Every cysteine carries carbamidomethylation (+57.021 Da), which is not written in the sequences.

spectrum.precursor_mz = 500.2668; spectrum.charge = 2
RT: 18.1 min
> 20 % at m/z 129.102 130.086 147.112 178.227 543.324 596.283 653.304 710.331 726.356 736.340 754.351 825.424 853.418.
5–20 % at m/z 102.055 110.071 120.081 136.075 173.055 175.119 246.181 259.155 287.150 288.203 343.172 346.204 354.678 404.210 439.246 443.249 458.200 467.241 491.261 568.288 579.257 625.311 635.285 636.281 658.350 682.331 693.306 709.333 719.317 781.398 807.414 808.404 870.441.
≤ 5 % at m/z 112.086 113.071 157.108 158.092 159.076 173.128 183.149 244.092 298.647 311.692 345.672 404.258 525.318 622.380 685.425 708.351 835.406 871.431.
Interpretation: RFYEGTVK (99%)
Modified residues: none
Elemental formula: C46H70N12O13
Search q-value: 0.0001
Stretches of unproven order: R1-Y3
Peak annotations: 102.06 = Imm-E, 112.09 = Imm-R-17, 120.08 = Imm-F, 129.10 = y_1-18, 130.09 = y_1-17, 136.08 = Imm-Y, 147.11 = y_1, 159.08 = GT internal, 246.18 = y_2, 287.15 = b_2-17, 298.65 = b_4^2+, 439.25 = a_3, 467.24 = b_3, 491.26 = prec-18^2+, 568.29 = a_4, 579.26 = b_4-17, 596.28 = b_4, 625.31 = a_5, 636.28 = b_5-17, 653.30 = b_5, 726.36 = a_6, 736.34 = b_6-18, 754.35 = b_6, 825.42 = a_7, 835.41 = b_7-18, 853.42 = b_7

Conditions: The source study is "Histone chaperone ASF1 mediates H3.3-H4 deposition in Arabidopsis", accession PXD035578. This one is from Arabidopsis thaliana. Co-immunoprecipitation of epitope-tagged ASF1 from young inflorescences; urea digestion with Lys-C and trypsin; C18 desalting; 140 min nano-LC gradient on an in-house ReproSil C18 column; Orbitrap Fusion/Lumos MS/MS. Recorded for this sample: strain: Col-0; method: IP-MS, 140 min gradient, Orbitrap. Cleaved with trypsin. MS/MS fragmentation: HCD.